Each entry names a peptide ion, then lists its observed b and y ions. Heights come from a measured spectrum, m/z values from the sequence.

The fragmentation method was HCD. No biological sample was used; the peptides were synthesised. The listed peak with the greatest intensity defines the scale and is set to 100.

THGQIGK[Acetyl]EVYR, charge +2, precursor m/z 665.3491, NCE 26
175.119	5	y(1)
239.114	81	b(2)
296.135	12	b(3)
338.182	4	y(2)
424.194	16	b(4)
437.251	4	y(3)
537.278	15	b(5)
566.293	5	y(4)
594.299	2	b(6)
614.825	43	y(10) 2+
736.399	4	y(5)
764.405	3	b(7)
793.420	36	y(6)
893.448	3	b(8)
906.504	18	y(7)
992.516	4	b(9)
1034.563	12	y(8)
1091.584	100	y(9)
1155.579	2	b(10)

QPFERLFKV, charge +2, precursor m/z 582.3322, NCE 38
118.086	8	y(1)
246.181	39	y(2)
393.250	5	y(3)
459.745	27	b(7) 2+
518.303	8	y(8) 2+
523.793	64	b(8) 2+
662.435	18	y(5)
791.477	22	y(6)
918.483	34	b(7)
938.546	100	y(7)
1035.599	24	y(8)

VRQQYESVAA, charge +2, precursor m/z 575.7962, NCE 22
161.092	100	y(2)
260.160	6	y(3)
347.193	6	y(4)
402.704	8	b(6) 2+
446.220	38	b(7) 2+
476.235	10	y(5)
495.754	59	b(8) 2+
512.294	5	b(4)
531.272	67	b(9) 2+
675.357	8	b(5)
804.400	20	b(6)
891.432	51	b(7)
990.500	99	b(8)
1061.537	5	b(9)

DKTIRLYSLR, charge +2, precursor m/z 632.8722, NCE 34
175.119	77	y(1)
244.129	6	b(2)
288.203	6	y(2)
345.177	6	b(3)
375.235	3	y(3)
404.245	3	y(6) 2+
511.311	6	y(8) 2+
538.298	6	y(4)
575.359	100	y(9) 2+
651.382	9	y(5)
1090.625	6	b(9)

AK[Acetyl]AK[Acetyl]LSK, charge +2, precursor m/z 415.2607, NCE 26
147.113	55	y(1)
234.145	26	y(2)
242.150	18	b(2)
313.187	12	b(3)
342.208	7	b(6) 2+
347.229	15	y(3)
483.293	13	b(4)
517.334	28	y(4)
588.372	100	y(5)
596.377	11	b(5)
683.409	13	b(6)

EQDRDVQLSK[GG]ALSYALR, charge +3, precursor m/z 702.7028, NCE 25
175.119	12	y(1)
258.108	2	b(2)
288.203	7	y(2)
359.240	12	y(3)
436.199	21	b(7) 2+
492.741	12	b(8) 2+
518.301	26	y(8) 2+
522.303	25	y(4)
529.237	2	b(4)
536.257	8	b(9) 2+
561.817	34	y(9) 2+
609.336	84	y(5)
618.359	16	y(10) 2+
644.263	9	b(5)
657.326	21	b(10) 2+
682.388	4	y(11) 2+
692.844	28	b(11) 2+
722.420	91	y(6)
731.922	4	y(12) 2+
743.332	20	b(6)
749.386	20	b(12) 2+
792.902	8	b(13) 2+
793.457	100	y(7)
867.487	2	y(14) 2+
871.390	42	b(7)
874.434	4	b(14) 2+
909.953	4	b(15) 2+
925.000	5	y(15) 2+
984.474	50	b(8)
1035.595	15	y(8)
1071.506	26	b(9)
1122.627	23	y(9)
1235.711	6	y(10)

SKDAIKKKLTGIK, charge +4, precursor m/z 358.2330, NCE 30
147.113	100	y(1)
216.134	28	b(2)
317.218	29	y(3)
331.161	27	b(3)
343.578	62	y(9) 3+
394.274	32	y(7) 2+
402.198	93	b(4)
418.266	39	y(4)
458.321	57	y(8) 2+
514.863	20	y(9) 2+
531.350	39	y(5)
585.864	7	b(11) 2+
659.445	48	y(6)
787.540	23	y(7)

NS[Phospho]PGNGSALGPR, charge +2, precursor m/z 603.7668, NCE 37
175.119	13	y(1)
272.172	11	y(2)
282.049	13	b(2)
329.193	40	y(3)
442.277	19	y(4)
463.246	31	y(10) 2+
513.314	20	y(5)
600.346	24	y(6)
657.368	68	y(7)
771.411	72	y(8)
828.432	100	y(9)
925.485	50	y(10)

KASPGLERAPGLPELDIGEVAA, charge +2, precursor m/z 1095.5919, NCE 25
260.160	2	y(3)
287.171	6	b(3)
554.330	2	b(6)
559.309	10	y(6)
674.336	2	y(7)
683.372	3	b(7)
702.386	1	b(14) 2+
758.928	3	b(15) 2+
787.420	2	y(8)
816.441	29	b(16) 2+
839.473	3	b(8)
872.983	36	b(17) 2+
901.494	10	b(18) 2+
910.510	12	b(9)
952.510	15	y(19) 2+
966.015	61	b(19) 2+
996.026	10	y(20) 2+
1007.563	2	b(10)
1013.515	16	y(10)
1015.549	100	b(20) 2+
1031.544	5	y(21) 2+
1051.068	81	b(21) 2+
1064.585	1	b(11)
1177.669	20	b(12)
1280.673	4	y(13)
1507.812	1	y(15)

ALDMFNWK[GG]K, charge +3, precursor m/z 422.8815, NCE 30
147.113	58	y(1)
185.128	57	b(2)
300.155	38	b(3)
389.251	79	y(2)
418.724	11	y(5) 2+
575.330	70	y(3)
689.373	76	y(4)
836.441	100	y(5)
967.482	11	y(6)

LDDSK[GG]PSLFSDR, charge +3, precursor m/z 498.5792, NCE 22
175.119	9	y(1)
229.118	46	b(2)
262.627	16	y(4) 2+
290.146	3	y(2)
319.169	6	y(5) 2+
337.161	7	b(5) 2+
344.145	10	b(3)
377.178	44	y(3)
385.688	4	b(6) 2+
411.211	79	y(7) 2+
429.204	6	b(7) 2+
431.177	4	b(4)
485.746	13	b(8) 2+
524.246	100	y(4)
532.280	15	y(8) 2+
559.280	4	b(9) 2+
575.796	15	y(9) 2+
633.310	52	y(10) 2+
637.330	25	y(5)
673.315	25	b(5)
690.823	56	y(11) 2+
724.362	22	y(6)
821.415	73	y(7)
857.400	11	b(7)
970.484	17	b(8)

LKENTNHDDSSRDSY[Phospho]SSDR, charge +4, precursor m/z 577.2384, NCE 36
175.119	64	y(1)
242.186	16	b(2)
290.146	5	y(2)
371.229	5	b(3)
464.210	16	y(4)
533.203	5	y(8) 2+
536.197	43	y(13) 3+
574.211	11	y(14) 3+
576.719	5	y(9) 2+
607.894	11	y(15) 3+
620.236	74	y(10) 2+
645.908	26	y(16) 3+
677.749	82	y(11) 2+
688.922	69	y(17) 3+
707.240	10	y(5)
711.278	3	b(18) 3+
731.621	62	y(18) 3+
735.262	100	y(12) 2+
794.272	31	y(6)
803.792	51	y(13) 2+
860.813	24	y(14) 2+
909.299	19	y(7)
911.337	21	y(15) 2+
968.359	13	y(16) 2+

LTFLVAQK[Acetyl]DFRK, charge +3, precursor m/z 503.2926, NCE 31
147.113	4	y(1)
215.139	34	b(2)
303.214	6	y(2)
362.207	21	b(3)
368.211	3	y(5) 2+
432.240	12	y(6) 2+
450.282	22	y(3)
467.759	65	y(7) 2+
475.292	1	b(4)
517.293	99	y(8) 2+
565.309	21	y(4)
573.835	73	y(9) 2+
647.369	100	y(10) 2+
697.893	48	y(11) 2+
735.415	33	y(5)
863.473	36	y(6)
934.510	87	y(7)
1033.579	45	y(8)
1146.663	8	y(9)

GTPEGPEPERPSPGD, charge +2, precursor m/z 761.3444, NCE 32
134.045	1	y(1)
159.076	3	b(2)
256.129	2	b(3)
288.119	21	y(3)
375.151	2	y(4)
385.172	3	b(4)
427.704	2	y(8) 2+
442.193	4	b(5)
472.204	5	y(5)
540.751	7	y(10) 2+
569.262	10	y(11) 2+
633.784	1	y(12) 2+
666.315	2	b(13) 2+
668.289	2	b(7)
682.310	100	y(13) 2+
732.834	1	y(14) 2+
757.348	2	y(7)
854.400	48	y(8)
983.443	4	y(9)
1050.485	3	b(10)
1080.496	28	y(10)
1137.517	42	y(11)
1234.570	2	b(12)
1266.560	8	y(12)
1363.612	6	y(13)